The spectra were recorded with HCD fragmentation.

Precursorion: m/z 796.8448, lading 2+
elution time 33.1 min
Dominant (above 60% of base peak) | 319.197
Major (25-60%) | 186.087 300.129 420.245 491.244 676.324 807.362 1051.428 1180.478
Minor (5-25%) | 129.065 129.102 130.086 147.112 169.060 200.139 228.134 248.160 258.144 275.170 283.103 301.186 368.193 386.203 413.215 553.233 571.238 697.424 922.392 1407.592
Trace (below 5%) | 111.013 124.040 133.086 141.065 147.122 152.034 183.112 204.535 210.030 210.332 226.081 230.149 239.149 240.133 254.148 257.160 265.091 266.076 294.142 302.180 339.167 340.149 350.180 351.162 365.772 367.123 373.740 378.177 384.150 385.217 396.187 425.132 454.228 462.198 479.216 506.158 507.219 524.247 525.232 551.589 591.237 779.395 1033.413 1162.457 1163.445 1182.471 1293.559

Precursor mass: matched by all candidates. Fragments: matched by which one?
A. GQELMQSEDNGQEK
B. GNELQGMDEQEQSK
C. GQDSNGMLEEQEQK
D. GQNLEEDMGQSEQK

Candidate D. b and y ions matched: 3 for A, 3 for B, 4 for C and 13 for D.

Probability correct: 99%
Ions assigned:
- 147.112: y1 +K
- 275.170: y2 +Q
- 491.244: y4 +SE
- 676.324: y6 +GQ
- 807.362: y7 +M
- 922.392: y8 +D
- 1051.428: y9 +E
- 1180.478: y10 +E
- 1293.559: y11 +L
- 1407.592: y12 +N
- 186.087: b2 +GQ
- 300.129: b3 +N
- 413.215: b4 +L
- 129.102: y1-H2O
- 130.086: y1-NH3
- 257.160: y2-H2O
- 258.144: y2-NH3
- 386.203: y3-H2O
- 1033.413: y9-H2O
- 1162.457: y10-H2O
- 1163.445: y10-NH3
- 169.060: b2-NH3
- 283.103: b3-NH3
- 396.187: b4-NH3
- 524.247: b5-H2O
- 525.232: b5-NH3
- 385.217: a4
- 200.139: internal-NL-CO
- 228.134: internal-NL